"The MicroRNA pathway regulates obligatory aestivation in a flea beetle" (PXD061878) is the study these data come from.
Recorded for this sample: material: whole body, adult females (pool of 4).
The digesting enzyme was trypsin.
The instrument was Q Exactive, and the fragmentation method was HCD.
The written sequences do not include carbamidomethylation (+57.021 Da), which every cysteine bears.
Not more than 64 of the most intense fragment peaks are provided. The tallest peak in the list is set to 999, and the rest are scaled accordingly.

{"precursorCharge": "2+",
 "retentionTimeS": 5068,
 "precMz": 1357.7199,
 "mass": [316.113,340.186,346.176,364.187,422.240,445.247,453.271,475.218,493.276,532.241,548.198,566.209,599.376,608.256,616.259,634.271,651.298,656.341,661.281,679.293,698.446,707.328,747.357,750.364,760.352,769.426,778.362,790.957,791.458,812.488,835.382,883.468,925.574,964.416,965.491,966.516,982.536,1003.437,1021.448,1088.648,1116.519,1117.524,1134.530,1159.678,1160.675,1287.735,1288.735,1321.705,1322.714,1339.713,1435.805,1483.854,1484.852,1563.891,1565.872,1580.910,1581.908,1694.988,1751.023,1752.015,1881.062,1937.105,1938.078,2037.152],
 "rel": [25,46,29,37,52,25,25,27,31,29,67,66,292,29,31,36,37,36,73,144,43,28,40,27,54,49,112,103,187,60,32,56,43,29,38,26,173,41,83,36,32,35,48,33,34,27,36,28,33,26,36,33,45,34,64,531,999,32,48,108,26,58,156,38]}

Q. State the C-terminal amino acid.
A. Lysine (K)

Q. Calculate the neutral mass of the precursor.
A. With 1.00728 as the proton mass, (m/z − 1.00728) × 2 = 2713.425 Da.

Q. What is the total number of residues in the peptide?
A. It contains 25 residues.

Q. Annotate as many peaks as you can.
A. y5 599.376, y6 +V 698.446, y7 +N 812.488, y8 +L 925.574, y9 +Y 1088.648, y10 +A 1159.678, y11 +Q 1287.735, y13 +PV 1483.854, y14 +P 1580.910, y14++ 790.957, y16 +GL 1751.023, b3 +ADE 316.113, b5 +SY 566.209, b6 +L 679.293, b7 +V 778.362, b8 +G 835.382, b9 +E 964.416, b10 +G 1021.448, b11 +L 1134.530, y14-NH3 1563.891, b5-H2O 548.198, b6-H2O 661.281, b7-H2O 760.352, b10-H2O 1003.437, b11-H2O 1116.519, a6 651.298, a7 750.364, int. PEI 340.186, int. SYL-H2O 346.176, int. SYL 364.187, int. PPVQ 422.240, int. PEII 453.271, int. PPVQA 493.276, int. PPVQAY 656.341, y14++ isotope 791.458, b11-H2O isotope 1117.524, y10 isotope 1160.675, y11 isotope 1288.735, y13 isotope 1484.852, y14 isotope 1581.908

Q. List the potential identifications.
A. ADESYLVGEGLPPVQAYLNVPEIIK
Confidence in the match: 99%

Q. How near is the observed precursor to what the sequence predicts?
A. The calculated m/z comes out at 1357.7180, for an error of +1.4 ppm.

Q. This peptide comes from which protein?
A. Pyruvate carboxylase (PSYICH_LOCUS11609, A0A9P0CYZ9), residues 74 to 98.

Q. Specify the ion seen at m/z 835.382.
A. m/z 835.382 is b8: the first 8 residues (ADESYLVG), charge 1+.

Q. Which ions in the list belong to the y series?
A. y5, y6, y7, y8, y9, y10, y11, y13, y14 and y16.